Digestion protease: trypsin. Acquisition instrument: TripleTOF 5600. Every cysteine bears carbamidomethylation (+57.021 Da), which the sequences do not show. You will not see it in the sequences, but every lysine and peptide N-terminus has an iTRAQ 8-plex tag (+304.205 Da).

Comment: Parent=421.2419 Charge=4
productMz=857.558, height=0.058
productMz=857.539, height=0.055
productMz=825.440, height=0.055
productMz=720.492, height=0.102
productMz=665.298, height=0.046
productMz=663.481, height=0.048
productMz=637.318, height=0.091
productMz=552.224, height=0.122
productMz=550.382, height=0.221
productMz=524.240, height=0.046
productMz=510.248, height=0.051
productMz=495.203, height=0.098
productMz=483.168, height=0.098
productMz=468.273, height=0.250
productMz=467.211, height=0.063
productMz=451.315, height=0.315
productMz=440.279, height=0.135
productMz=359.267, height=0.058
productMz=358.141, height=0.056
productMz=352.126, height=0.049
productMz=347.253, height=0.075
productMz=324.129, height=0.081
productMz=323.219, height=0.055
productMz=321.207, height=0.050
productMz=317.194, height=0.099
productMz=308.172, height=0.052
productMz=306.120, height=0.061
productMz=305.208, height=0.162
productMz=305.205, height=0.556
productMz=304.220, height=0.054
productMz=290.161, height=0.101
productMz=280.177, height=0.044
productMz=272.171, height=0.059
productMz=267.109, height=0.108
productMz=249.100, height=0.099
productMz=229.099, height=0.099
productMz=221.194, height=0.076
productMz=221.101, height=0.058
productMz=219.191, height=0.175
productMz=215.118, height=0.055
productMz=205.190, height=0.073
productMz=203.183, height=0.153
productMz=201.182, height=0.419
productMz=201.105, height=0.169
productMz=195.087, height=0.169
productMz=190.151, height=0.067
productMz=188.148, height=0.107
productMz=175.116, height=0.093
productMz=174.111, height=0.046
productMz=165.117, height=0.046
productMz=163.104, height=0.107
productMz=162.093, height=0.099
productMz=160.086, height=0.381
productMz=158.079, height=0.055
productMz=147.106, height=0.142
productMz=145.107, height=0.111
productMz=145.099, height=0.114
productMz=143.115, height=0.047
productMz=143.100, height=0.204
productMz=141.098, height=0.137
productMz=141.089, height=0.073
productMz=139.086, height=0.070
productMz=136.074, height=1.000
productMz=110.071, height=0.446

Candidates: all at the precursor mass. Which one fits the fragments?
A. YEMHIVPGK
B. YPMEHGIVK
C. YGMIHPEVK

B, namely YPMEHGIVK.

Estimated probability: 0.99
Identified fragments: 110.071 is immonium H, 136.074 is immonium Y, 306.120 is internal-EHG-H2O, 308.172 is internal-HGI, 324.129 is internal-EHG, 358.141 is internal-PME, 440.279 is a1, 451.315 is y1, 468.273 is b1, 495.203 is internal-PMEH, 510.248 is b6++, 550.382 is y2, 552.224 is internal-PMEHG, 663.481 is y3, 720.492 is y4, 857.558 is y5